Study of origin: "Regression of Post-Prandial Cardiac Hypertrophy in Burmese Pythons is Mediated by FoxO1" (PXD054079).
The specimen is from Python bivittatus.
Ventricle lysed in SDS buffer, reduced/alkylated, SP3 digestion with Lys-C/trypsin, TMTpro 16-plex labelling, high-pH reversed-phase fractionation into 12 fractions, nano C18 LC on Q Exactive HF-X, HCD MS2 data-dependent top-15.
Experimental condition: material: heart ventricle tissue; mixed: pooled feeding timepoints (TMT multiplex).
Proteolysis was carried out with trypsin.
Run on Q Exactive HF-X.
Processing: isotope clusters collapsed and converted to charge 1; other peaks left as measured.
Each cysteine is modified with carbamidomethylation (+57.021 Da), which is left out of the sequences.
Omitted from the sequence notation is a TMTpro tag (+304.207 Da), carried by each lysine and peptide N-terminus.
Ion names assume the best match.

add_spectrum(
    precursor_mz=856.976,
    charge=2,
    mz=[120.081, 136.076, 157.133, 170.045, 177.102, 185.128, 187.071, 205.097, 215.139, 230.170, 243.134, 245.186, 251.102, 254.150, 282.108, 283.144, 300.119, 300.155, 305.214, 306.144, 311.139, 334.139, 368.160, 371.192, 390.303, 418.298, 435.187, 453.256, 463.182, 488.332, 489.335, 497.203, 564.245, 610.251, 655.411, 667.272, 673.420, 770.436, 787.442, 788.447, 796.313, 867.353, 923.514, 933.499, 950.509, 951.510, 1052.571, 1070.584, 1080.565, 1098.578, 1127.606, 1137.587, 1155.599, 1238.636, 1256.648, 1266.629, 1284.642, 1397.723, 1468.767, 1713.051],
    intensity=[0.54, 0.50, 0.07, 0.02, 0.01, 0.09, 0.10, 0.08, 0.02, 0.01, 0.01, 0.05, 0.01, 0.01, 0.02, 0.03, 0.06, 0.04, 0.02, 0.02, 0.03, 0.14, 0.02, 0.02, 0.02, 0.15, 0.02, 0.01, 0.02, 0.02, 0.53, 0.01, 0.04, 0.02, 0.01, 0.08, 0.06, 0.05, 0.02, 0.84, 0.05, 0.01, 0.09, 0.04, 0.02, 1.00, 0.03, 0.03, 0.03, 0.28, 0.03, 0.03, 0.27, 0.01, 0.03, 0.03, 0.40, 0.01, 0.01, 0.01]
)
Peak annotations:
245.186	y2 +LL
418.298	b1 +L
489.335	b2 +A
673.420	b4 +PS
788.447	b5 +D
951.510	b6 +Y
1098.578	b7 +F
1155.599	b8 +G
1284.642	b9 +E
1397.723	b10 +I
1468.767	b11 +A
655.411	b4-H2O
770.436	b5-H2O
933.499	b6-H2O
1080.565	b7-H2O
1137.587	b8-H2O
1266.629	b9-H2O
390.303	a1
923.514	a6
1070.584	a7
1127.606	a8
1256.648	a9
157.133	internal IA-CO
177.102	internal FG-CO
185.128	internal IA
187.071	internal GE
205.097	internal FG
215.139	internal EI-CO
243.134	internal EI
282.108	internal PSD-H2O
283.144	internal YF-CO
300.119	internal PSD
300.155	internal GEI
311.139	internal YF
334.139	internal FGE
368.160	internal YFG
371.192	internal GEIA
463.182	internal PSDY
497.203	internal YFGE
610.251	internal PSDYF
667.272	internal PSDYFG
120.081	imm(F)
136.076	imm(Y)
305.214	whole tag
Suggested sequence: LAPSDYFGEIALL, confident
Modified residues: only the fixed ones; Monoisotopic mass: 1711.9357 Da; Explained intensity: 95%; Bond coverage: 10 of 12; Protein: cAMP-dependent protein kinase type I-alpha regulatory subunit (PRKAR1A, A0A9F2KTU5); Protein positions: 319-331; Taxon: Python bivittatus; Measured neutral mass: 1711.937 Da; Peptide ends: one end was not made by the enzyme; Order not fixed by the main ion series: P3-S4